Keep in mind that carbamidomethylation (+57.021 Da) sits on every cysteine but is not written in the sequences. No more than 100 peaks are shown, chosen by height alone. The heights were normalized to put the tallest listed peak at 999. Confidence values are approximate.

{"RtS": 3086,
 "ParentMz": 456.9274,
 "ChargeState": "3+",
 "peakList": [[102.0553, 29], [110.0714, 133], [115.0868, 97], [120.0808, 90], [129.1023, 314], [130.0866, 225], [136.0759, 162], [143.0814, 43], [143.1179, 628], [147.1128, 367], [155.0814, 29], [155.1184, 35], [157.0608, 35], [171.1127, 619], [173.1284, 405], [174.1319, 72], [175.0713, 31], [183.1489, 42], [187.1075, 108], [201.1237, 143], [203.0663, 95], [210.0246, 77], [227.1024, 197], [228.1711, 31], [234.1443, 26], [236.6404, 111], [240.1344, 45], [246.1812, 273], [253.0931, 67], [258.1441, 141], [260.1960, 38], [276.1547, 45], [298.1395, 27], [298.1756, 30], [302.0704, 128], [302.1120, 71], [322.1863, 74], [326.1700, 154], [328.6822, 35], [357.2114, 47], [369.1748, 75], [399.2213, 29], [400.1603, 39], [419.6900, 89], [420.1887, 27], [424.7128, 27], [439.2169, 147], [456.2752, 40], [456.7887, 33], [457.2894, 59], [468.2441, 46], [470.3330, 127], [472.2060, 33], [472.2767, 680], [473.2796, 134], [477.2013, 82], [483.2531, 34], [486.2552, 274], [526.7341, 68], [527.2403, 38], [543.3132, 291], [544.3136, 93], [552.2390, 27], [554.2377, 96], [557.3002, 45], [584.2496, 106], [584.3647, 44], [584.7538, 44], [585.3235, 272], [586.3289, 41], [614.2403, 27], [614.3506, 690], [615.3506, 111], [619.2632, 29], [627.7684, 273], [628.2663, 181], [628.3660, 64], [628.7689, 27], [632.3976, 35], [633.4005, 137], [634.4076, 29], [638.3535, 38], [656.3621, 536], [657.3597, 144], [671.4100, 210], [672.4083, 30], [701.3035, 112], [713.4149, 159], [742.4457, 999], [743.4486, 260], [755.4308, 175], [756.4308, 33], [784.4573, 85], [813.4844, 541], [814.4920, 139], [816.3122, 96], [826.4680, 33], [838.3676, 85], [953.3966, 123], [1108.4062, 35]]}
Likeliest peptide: KEEVVAVAAPEVK
Estimated probability: 99%
Other possibilities: none close
Modifications: none; Formula: C61H105N15O20; Calculated mass: 1367.7660 Da; Error: -4.1 ppm; Bonds covered: 9 of 12; Residues the ladder does not order: K1-E2, E3-V4, P10-E11
Identified fragments: imm E at 102.0553, y1-H2O+ at 129.1023, y1-NH3+ at 130.0866, y1+ at 147.1128, y2-H2O+ at 228.1711, y4++ at 236.6404, b2-H2O+ at 240.1344, y2+ at 246.1812, b2+ at 258.1441, internal APE at 298.1395, internal PEV at 326.1700, b6++ at 328.6822, y7++ at 357.2114, b3-H2O+ at 369.1748, internal EVVA at 399.2213, b4-H2O+ at 468.2441, y4+ at 472.2767, y4+ isotope at 473.2796, b4+ at 486.2552, y5+ at 543.3132, y5+ isotope at 544.3136, b5+ at 585.3235, b5+ isotope at 586.3289, y6+ at 614.3506, y6+ isotope at 615.3506, a6+ at 628.3660, b6-H2O+ at 638.3535, b6+ at 656.3621, b6+ isotope at 657.3597, y7+ at 713.4149, b7+ at 755.4308, b7+ isotope at 756.4308, y8+ at 784.4573, b8+ at 826.4680

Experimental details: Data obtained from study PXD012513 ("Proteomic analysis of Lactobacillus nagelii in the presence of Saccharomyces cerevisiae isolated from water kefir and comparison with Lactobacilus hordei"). Sample conditions: organism: Liquorilactobacillus hordei; strain: TMW 1.1822; material: whole culture cells; treatment: none (single culture); time: 10 hour; medium: water kefir medium. Peptides were generated by digestion with trypsin. How were the spectra acquired? On Q Exactive HF, using HCD.